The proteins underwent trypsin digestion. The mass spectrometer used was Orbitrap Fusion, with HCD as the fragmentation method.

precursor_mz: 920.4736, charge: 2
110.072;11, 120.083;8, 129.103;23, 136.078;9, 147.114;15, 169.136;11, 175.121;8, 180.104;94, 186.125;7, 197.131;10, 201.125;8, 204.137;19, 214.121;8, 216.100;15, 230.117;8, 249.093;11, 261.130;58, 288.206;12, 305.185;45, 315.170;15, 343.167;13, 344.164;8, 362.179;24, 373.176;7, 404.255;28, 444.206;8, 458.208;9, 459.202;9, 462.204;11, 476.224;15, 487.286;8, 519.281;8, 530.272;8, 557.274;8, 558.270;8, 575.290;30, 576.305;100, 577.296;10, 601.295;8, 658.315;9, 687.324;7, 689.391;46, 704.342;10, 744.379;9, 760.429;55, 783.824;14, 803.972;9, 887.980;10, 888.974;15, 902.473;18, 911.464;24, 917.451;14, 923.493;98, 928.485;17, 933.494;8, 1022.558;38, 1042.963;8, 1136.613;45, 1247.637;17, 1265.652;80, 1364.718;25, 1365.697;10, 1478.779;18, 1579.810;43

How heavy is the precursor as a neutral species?
The neutral mass is 1838.933 Da, from (m/z − 1.00728) × 2.

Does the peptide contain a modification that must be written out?
Yes, this peptide has oxidation on M2.

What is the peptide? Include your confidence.
1. LM(+15.99)TNVENVYAIGDVTGK 0.99

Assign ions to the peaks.
ion	m/z
y6	576.31
y9	923.49
y12	1265.65
b2	261.13
y8	760.43
y7	689.39
y3	305.19
y11	1136.61
y15	1579.81
y10	1022.56
b5	575.29
y4	404.26
y13	1364.72
parent-18^2+	911.46
b3	362.18
y1-18	129.10
y2	204.14
y12-18	1247.64
y1	147.11
b4	476.22
int. TNV	315.17
int. TN	216.10
b8	917.45
int. NVE	343.17
int. M(+15.99)T	249.09
int. M(+15.99)TNV	462.20
b2-64	197.13
b6	704.34
b4-18	458.21
immonium Y	136.08
int. NV	214.12
int. VT	201.13
y5	519.28
b5-17	558.27
b3-18	344.16
y2-18	186.13
int. GDVT	373.18

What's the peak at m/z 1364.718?
m/z 1364.718: y13, the last 13 residues (VENVYAIGDVTGK), charge 1+.

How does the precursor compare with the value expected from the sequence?
Theoretical m/z 920.4615; mass error +13.2 ppm.